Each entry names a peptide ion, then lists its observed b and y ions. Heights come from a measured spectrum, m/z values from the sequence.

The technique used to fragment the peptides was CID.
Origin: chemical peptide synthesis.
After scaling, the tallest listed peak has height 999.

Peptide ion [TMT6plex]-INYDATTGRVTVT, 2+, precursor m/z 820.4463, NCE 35
343.254 110 b1
457.297 90 b2
575.351 20 y5
592.301 50 y11++
611.325 220 b9++
620.361 70 b3
632.373 30 y6
649.323 20 y12++
660.859 60 b10++
711.383 370 b11++
733.420 50 y7
735.387 999 b4
760.917 539 b12++
806.425 80 b5
834.468 50 y8
905.505 879 y9
907.472 130 b6
1008.520 50 b7
1020.532 110 y10
1065.541 40 b8
1183.595 80 y11
1297.638 270 y12
1421.759 10 b11

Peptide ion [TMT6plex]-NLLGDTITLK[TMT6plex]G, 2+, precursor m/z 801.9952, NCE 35
344.213 228 b1
433.297 285 y2
457.297 400 b2
488.797 29 y7++
546.381 171 y3
570.381 314 b3
627.403 143 b4
630.392 29 y10++
647.429 342 y4
742.430 999 b5
760.513 171 y5
764.479 799 b10++
843.477 114 b6
861.561 913 y6
956.561 200 b7
976.588 143 y7
1033.609 542 y8
1057.609 114 b8
1146.693 342 y9
1170.693 86 b9
1259.777 114 y10

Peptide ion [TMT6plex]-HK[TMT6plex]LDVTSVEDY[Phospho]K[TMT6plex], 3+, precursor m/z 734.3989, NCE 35
362.747 90 b2++
367.229 30 b1
367.670 10 y3++
376.276 140 y1
419.289 60 b3++
432.191 20 y4++
476.803 999 b4++
481.725 10 y5++
525.241 50 y6++
526.337 250 b5++
575.765 30 y7++
576.861 230 b6++
619.305 390 y2
620.377 380 b7++
625.299 20 y8++
669.911 470 b8++
682.813 70 y9++
724.487 120 b2
791.946 549 b10++
837.571 10 b3
863.375 40 y4
913.461 50 b11++
917.984 40 y11++
952.598 50 b4
962.443 110 y5
1049.475 120 y6
1051.666 30 b5
1150.523 80 y7
1152.714 40 b6
1239.746 20 b7
1249.591 210 y8
1364.618 10 y9
1477.703 10 y10